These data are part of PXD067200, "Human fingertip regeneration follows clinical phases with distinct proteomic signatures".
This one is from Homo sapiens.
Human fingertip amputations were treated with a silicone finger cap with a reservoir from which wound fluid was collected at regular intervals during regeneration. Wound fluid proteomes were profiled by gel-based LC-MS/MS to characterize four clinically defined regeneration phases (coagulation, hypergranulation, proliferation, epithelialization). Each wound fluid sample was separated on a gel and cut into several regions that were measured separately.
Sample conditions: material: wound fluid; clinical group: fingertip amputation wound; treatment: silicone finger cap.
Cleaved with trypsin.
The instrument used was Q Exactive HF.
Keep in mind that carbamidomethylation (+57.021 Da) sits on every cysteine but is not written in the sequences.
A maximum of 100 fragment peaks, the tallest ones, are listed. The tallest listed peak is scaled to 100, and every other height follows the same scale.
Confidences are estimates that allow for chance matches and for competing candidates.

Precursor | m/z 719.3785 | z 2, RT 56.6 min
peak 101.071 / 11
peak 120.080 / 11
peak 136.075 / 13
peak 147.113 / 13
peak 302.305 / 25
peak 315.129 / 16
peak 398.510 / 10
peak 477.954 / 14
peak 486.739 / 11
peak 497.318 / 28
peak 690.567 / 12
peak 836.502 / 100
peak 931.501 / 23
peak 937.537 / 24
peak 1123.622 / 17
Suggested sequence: GEQWTPIEPKPR
Chance of being right: 90%
Modified residues: none; Chemical formula: C65H100N18O19; Error: +0.9 ppm; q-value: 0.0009; Organism: Homo sapiens; Neutral mass: 1436.742 Da; Residues the ladder does not order: G1-Q3, P6-E8, P9-R12
Ion assignments: 101.071 immonium Q; 315.129 b3; 497.318 y4; 836.502 y7; 937.537 y8; 1123.622 y9